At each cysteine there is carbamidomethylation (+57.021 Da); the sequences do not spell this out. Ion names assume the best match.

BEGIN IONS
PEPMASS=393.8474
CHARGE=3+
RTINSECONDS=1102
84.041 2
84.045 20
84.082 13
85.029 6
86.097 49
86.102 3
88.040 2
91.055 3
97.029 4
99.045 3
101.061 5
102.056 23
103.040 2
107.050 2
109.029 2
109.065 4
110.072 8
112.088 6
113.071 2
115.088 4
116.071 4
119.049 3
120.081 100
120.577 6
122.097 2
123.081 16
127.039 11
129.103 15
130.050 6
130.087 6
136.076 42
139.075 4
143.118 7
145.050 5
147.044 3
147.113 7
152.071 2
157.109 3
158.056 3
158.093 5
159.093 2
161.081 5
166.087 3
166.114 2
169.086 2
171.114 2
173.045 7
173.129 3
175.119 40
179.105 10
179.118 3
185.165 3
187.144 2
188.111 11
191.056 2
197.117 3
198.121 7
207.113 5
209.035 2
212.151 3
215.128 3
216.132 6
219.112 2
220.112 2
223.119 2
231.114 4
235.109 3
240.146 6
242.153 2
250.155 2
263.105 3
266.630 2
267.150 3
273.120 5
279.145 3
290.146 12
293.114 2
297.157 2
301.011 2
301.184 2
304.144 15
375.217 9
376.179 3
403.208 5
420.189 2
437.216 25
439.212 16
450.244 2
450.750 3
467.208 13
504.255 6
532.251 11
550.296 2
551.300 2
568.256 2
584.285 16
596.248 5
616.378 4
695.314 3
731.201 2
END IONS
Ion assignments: 175.12 (y1), 290.15 (y2), 437.22 (y3), 219.11 (y3²⁺), 584.29 (y4), 304.14 (b2), 467.21 (b3), 596.25 (b4), 157.11 (y1-H2O), 158.09 (y1-NH3), 273.12 (y2-NH3), 420.19 (y3-NH3), 695.31 (y5-H2O), 240.15 (b2-CH4SO), 403.21 (b3-CH4SO), 532.25 (b4-CH4SO), 439.21 (a3), 568.26 (a4), 235.11 (int(FD-CO)), 263.11 (int(FD)), 293.11 (int(YE)), 84.05 (Imm-E-H2O), 88.04 (Imm-D), 102.06 (Imm-E), 112.09 (Imm-R-NH3), 120.08 (Imm-F), 136.08 (Imm-Y)
Peptide candidates:
1) RM[+15.9949]YEFFDR (99%)
Formula: C53H74N14O15S
Bond coverage: 6 of 7
From protein: Large ribosomal subunit protein uL5 (rplE, A0A0K2G9J7)
Protein positions: 131-138
Taxon: Nitrospira moscoviensis
Precursor neutral mass: 1178.520 Da

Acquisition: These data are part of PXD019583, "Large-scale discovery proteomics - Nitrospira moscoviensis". The sample material stems from Nitrospira moscoviensis. Sample conditions: strain: M-1; genome: NZ_CP011801.1; material: cells; medium: NOB mineral salts medium with nitrite; setting: membrane bioreactor, steady state; extract: membrane protein fraction (DDM solubilised). Proteins were proteolysed with trypsin. The instrument in this experiment was Q Exactive.